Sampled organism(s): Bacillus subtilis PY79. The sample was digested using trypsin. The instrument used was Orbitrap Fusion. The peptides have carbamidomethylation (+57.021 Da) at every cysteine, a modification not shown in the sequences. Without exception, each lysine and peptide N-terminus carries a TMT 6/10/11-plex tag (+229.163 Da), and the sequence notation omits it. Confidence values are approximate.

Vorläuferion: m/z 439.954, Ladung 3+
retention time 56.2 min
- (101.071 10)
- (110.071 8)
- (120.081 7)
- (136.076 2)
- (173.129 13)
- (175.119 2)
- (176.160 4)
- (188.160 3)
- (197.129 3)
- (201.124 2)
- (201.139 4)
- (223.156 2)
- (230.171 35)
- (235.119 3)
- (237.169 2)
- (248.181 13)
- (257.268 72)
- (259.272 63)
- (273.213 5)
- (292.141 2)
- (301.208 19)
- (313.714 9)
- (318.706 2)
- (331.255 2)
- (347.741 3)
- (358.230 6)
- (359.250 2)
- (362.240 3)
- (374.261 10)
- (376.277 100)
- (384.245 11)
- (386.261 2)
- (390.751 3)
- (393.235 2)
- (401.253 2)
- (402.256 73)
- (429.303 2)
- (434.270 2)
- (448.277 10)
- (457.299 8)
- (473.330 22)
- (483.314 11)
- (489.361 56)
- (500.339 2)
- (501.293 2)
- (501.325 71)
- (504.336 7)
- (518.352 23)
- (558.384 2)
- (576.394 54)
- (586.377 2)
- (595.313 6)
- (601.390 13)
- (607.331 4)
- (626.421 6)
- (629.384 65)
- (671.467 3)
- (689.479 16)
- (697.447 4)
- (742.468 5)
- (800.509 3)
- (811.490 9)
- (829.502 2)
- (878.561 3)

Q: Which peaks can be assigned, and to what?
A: 376.277 y1+, 402.256 b2+, 501.325 b3+, 629.384 b4+, 489.361 y2+, 576.394 y3+, 230.171 intact tag, 473.330 a3+, 301.208 b1+, 689.479 y4+, 601.390 a4+, 173.129 int TV-CO, 483.314 b3-H2O+, 384.245 b2-H2O+, 374.261 a2+, 101.071 Q immonium, 811.490 b6-H2O+, 273.213 a1+, 742.468 b5+, 800.509 y5-NH3+, 671.467 y4-H2O+, 558.384 y3-H2O+, 359.250 y1-NH3+, 201.124 int TV, 829.502 b6+

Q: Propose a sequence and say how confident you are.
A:
  ATVQLSIK - 0.99

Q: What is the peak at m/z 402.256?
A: m/z 402.256: b2+, the first 2 residues (AT), charge 1+.

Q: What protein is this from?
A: Extracellular metalloprotease (mpr, P39790), residues 114 to 121.

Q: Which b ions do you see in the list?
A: b1, b2, b3, b4, b5 and b6.

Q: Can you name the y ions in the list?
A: y1, y2, y3 and y4.